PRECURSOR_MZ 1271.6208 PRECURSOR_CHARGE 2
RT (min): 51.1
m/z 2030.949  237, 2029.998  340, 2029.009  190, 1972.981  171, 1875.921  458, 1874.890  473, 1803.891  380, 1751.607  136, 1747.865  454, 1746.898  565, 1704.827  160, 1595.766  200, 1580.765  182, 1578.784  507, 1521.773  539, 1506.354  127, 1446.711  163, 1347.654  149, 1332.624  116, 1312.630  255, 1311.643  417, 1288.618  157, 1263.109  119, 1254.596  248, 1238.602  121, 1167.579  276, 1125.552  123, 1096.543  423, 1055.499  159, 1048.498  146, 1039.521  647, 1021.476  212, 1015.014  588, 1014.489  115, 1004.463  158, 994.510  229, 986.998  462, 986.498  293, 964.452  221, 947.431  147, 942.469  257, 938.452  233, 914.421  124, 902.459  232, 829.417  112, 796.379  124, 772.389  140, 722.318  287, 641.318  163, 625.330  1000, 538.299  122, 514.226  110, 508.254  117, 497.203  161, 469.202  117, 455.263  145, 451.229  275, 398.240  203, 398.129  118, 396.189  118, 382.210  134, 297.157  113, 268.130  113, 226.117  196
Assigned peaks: no ion series assigned
Possible identities: no confident match

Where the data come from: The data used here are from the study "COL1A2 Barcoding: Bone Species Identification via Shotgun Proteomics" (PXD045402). Sample conditions: material: bone; organism: Xiphias gladius (swordfish); extract: EDTA-decalcified, heat-gelatinized collagen, trypsin digest. The digesting enzyme was trypsin. Peptides were fragmented with HCD and the spectra were recorded on Q Exactive.